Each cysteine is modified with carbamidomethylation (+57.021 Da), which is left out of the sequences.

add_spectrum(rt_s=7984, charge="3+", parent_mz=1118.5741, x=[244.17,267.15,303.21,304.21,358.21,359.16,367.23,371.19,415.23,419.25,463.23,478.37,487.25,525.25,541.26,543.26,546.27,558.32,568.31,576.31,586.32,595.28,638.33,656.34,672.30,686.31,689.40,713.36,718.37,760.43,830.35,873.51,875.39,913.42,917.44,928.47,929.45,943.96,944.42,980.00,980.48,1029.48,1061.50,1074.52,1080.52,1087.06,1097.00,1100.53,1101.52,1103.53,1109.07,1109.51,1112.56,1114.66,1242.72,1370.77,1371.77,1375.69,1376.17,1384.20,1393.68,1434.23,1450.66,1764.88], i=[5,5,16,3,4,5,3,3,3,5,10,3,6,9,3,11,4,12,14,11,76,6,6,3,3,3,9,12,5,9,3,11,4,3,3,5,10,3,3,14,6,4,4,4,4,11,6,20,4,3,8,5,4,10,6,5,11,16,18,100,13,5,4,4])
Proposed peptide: KSEAAVPPWVDTNDEETIQQQILALSADKR as its M+1 isotope 90%
Modified residues: none
Chemical formula: C145H234N40O51
Theoretical neutral mass: 3351.6947 Da
Share of listed intensity explained: 56%
Backbone bonds with an ion: 11 of 29
Protein match: Synapse-associated protein 1 (SYAP1, Q96A49)
Protein positions: 119-148
Taxon: Homo sapiens
Observed mass: 3352.700 Da (M+1 peak)
Order not fixed by the main ion series: K1-A5, P7-D11, T12-I18, Q21-I22, S26-D28, K29-R30
Annotation:
y24++	1384.20
b6+	586.32
y2+	303.21
y24-NH3++	1375.69
b6-H2O+	568.31
a6+	558.32
y12+ isotope	1371.77
y19++	1087.06
y5+	576.31
y8+	873.51
y10+	1114.66
y6+	689.40
y7+	760.43
b5+	487.25
y11+	1242.72
y12+	1370.77
internal SEAA	359.16
p-NH3+++	1112.56
internal EAAV	371.19

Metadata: Species: Homo sapiens. Sample conditions: material: colon mucosal biopsy (sigmoid colon); clinical group: healthy; treatment: snap frozen; time: 0 min before stabilization; method: label-free nanoLC-MS/MS, Q Exactive Plus, positive HCD. Proteins were subjected to digestion with trypsin. The fragments were produced by HCD.